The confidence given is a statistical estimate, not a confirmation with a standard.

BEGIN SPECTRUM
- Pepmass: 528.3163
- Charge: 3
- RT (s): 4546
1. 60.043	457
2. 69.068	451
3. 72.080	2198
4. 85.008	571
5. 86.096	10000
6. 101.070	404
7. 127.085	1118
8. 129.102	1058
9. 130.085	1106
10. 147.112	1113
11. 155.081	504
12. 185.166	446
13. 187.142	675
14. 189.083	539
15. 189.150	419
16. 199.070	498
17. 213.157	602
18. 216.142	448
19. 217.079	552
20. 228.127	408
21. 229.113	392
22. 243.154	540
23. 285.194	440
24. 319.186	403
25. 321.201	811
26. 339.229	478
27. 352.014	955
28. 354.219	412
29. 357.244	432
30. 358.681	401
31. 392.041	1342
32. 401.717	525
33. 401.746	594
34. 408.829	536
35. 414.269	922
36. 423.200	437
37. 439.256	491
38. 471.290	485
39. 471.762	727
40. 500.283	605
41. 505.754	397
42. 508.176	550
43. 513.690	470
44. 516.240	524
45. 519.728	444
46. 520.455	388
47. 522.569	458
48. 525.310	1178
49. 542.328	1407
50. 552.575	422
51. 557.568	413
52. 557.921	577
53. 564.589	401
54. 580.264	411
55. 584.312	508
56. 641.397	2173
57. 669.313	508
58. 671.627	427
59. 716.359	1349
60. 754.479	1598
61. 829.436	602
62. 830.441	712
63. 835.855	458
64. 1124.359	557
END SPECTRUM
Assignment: TNIK(+43.01)SEILVQGPLK
Certainty: fair
Close rivals: (+43.01)-TNIKSEILVQGPLK [speculative]
These differ only in where the modification sits.
Precursor neutral mass: 1581.927 Da
Peak labels under the best match:
60.043: immonium S
72.080: immonium V
86.096: immonium L/I
101.070: immonium Q
127.085: int(GP-CO)
129.102: y(1)-H2O
130.085: y(1)-NH3
147.112: y(1)
155.081: int(GP)
185.166: int(LV-CO)
199.070: b(2)-NH3
213.157: int(LV)
217.079: int(SE)
321.201: y(6)++
357.244: y(3)
358.681: b(6)++
414.269: y(4)
471.762: b(8)++
500.283: b(4)
542.328: y(5)
641.397: y(6)
716.359: b(6)
754.479: y(7)
829.436: b(7)

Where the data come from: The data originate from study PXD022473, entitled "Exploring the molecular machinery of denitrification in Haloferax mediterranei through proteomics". Organism of origin: Haloferax mediterranei ATCC 33500. Proteins were digested with trypsin. Fragment ions were generated by CID.